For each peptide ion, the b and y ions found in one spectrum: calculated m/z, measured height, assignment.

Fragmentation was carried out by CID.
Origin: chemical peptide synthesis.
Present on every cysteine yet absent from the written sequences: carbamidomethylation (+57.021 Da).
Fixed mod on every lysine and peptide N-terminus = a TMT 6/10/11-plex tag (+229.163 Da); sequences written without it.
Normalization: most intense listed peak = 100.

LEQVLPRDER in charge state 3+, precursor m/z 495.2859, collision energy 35
590.848   100 b8^2+
304.162   27 y2
655.369   8 b9^2+
175.119   3 y1
472.297   2 b2
600.355   2 b3
699.424   2 b4
533.335   1 b7^2+
812.508   1 b5

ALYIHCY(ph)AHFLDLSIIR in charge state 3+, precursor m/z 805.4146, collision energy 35
907.420   100 b12^2+
793.365   85 b10^2+
601.403   74 y5
690.439   60 b4
719.831   60 b9^2+
976.583   55 y8
829.514   50 y7
794.373   46 y12^2+
615.783   44 b7^2+
651.301   44 b8^2+
1113.641   39 y9
716.430   38 y6
1120.562   37 b16^2+
577.355   35 b3
963.962   35 b13^2+
827.498   34 b5
414.291   30 b2
714.358   26 y11^2+
1057.518   22 y16^2+
557.324   20 y9^2+
1301.595   20 b8
494.268   19 b6^2+
849.907   17 b11^2+
1000.976   17 y15^2+
1184.679   17 y10
488.319   15 y4
862.903   15 y13^2+
987.528   15 b6
1064.020   14 b15^2+
919.445   13 y14^2+
592.843   12 y10^2+
301.207   10 b1
401.287   8 y3
1230.558   8 b7
1007.478   7 b14^2+
1438.654   7 b9
415.261   5 y7^2+
288.203   4 y2
358.719   4 y6^2+
1427.708   4 y11
1587.739   2 y12
1585.722   1 b10

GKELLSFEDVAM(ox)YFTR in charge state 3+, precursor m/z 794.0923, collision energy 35
773.492   100 b3
739.419   14 b9^2+
500.334   4 b5^2+
543.850   3 b6^2+
681.905   3 b8^2+
824.472   3 b11^2+
387.250   2 b3^2+
443.792   2 b4^2+
897.989   2 b12^2+
903.439   2 y7
617.384   1 b7^2+

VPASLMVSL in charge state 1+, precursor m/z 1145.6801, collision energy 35
927.553   100 b7
828.485   70 b6
1014.586   45 b8
817.449   36 y8
697.445   27 b5
584.361   11 b4
329.239   5 b1
497.328   5 b3

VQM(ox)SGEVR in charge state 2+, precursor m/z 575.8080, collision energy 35
274.187   100 y2
877.429   100 b6
329.239   33 b1
976.497   33 b7

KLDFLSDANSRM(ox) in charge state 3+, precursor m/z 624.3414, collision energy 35
408.273   100 b3^2+
639.379   80 b7^2+
409.186   47 y3
594.266   27 y5
538.349   20 b5^2+
1056.478   20 y9
481.807   13 b4^2+
731.919   13 b9^2+
581.865   7 b6^2+
674.897   7 b8^2+
775.435   7 b10^2+
796.325   7 y7

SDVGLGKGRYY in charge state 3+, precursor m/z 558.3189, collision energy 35
621.364   100 y9^2+
432.229   67 b2
758.425   44 b6
588.319   9 b4
586.856   5 b8^2+
531.298   4 b3
571.830   4 y8^2+
678.877   4 y10^2+
345.145   3 y2
486.777   3 y6^2+
317.202   2 b1
458.266   2 y5^2+
543.319   2 y7^2+
701.403   2 b5
1085.630   1 y7

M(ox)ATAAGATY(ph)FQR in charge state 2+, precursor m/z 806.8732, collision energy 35
922.382   100 y7
993.419   83 y8
1064.456   70 y9
1165.504   54 y10
748.386   49 b6
1236.541   47 y11
691.365   42 b5
620.328   37 b4
865.360   31 y6
377.206   23 b1
549.290   22 b3
693.276   21 y4
819.423   18 b7
1438.628   18 b11
448.243   17 b2
794.323   17 y5
450.246   12 y3
920.471   12 b8
433.184   7 y6^2+
1163.500   7 b9
1310.569   7 b10
303.178   5 y2
532.732   2 y9^2+

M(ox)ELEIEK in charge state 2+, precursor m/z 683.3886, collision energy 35
618.402   100 y3
376.276   98 y1
860.529   84 y5
748.375   72 b4
990.502   69 b6
747.445   55 y4
505.318   51 y2
861.459   51 b5
989.572   49 y6
506.248   48 b2
619.332   45 b3
377.206   30 b1
430.768   2 y5^2+

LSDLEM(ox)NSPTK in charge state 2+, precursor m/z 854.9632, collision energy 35
545.313   100 b3
787.440   73 b5
574.376   52 y3
1164.613   46 y8
1135.550   26 b8
661.408   25 y4
775.451   19 y5
658.397   18 b4
376.276   17 y1
922.487   17 y6
1366.672   16 y10
343.254   15 b1
1048.518   11 b7
934.475   9 b6
1051.529   9 y7
430.286   7 b2
1279.640   7 y9
1333.651   7 b10
477.323   2 y2

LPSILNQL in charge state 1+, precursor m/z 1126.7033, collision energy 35
784.456   100 y7
995.609   79 b7
753.507   59 b5
867.550   51 b6
640.423   45 b4
527.339   18 b3
343.254   14 b1
374.203   2 y3
440.307   2 b2
487.287   2 y4
600.372   2 y5

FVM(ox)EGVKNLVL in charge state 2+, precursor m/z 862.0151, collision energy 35
796.468   100 b10^2+
746.934   48 b9^2+
690.391   13 b8^2+
476.307   9 b2
633.370   9 b7^2+
971.645   9 y7
377.239   4 b1
752.385   4 b4
815.555   4 y5

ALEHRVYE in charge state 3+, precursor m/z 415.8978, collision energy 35
549.817   100 b7^2+
468.285   85 b6^2+
543.334   59 b3
352.180   44 y5^2+
418.751   33 b5^2+
566.293   32 y4
301.207   24 b1
311.124   24 y2
340.700   23 b4^2+
148.060   17 y1
703.352   17 y5
680.393   3 b4

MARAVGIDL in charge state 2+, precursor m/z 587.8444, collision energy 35
522.297   100 b8^2+
464.784   7 b7^2+
408.242   3 b6^2+
247.129   2 y2
814.478   2 y8
815.476   2 b6
361.211   1 b1
379.731   1 b5^2+
928.560   1 b7